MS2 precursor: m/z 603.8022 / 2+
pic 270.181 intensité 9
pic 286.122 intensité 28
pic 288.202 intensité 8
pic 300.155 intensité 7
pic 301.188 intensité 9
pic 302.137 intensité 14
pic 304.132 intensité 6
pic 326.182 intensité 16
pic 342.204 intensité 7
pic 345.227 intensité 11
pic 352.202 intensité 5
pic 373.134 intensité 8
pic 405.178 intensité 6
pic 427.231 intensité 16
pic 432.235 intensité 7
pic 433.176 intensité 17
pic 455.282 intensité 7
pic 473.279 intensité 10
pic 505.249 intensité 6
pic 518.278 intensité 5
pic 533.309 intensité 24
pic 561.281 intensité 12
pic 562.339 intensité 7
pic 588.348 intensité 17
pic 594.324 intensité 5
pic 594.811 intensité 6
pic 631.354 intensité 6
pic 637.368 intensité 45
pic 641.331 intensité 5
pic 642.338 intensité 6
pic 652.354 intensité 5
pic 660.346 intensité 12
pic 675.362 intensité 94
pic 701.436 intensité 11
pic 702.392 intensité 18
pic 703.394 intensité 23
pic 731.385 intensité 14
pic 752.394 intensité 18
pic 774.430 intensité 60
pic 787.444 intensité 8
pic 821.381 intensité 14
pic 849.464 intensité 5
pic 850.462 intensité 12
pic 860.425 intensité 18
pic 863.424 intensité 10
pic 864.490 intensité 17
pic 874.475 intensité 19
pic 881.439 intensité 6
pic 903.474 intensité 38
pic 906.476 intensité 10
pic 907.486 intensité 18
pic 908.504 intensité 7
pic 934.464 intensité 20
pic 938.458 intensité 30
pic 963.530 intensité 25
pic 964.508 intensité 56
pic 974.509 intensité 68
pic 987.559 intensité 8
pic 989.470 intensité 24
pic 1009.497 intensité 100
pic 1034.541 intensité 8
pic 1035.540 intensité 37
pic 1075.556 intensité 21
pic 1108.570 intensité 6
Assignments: 345.227 (y3), 473.279 (y4), 675.362 (y6), 774.430 (y7), 903.474 (y8), 974.509 (y9), 1075.556 (y10), 304.132 (b3), 433.176 (b4), 286.122 (b3-H2O), 405.178 (a4), 300.155 (int(AEV)), 302.137 (int(TAE))
Best candidate: MTAEVAMQLGR (99%)
PTMs: none | Chemical formula: C49H87N15O16S2 | Error: +0.2 ppm | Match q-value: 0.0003 | Source protein: Phosphoglucosamine mutase (glmM, Q1D498) | Location: 27-37 | Taxon: Myxococcus xanthus | Observed mass: 1205.590 Da

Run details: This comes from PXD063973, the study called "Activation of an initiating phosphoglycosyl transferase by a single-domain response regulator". Organism(s): Myxococcus xanthus DK 1622. Peptides were produced with trypsin as the protease. MS/MS on Orbitrap Exploris 480, fragmentation by HCD.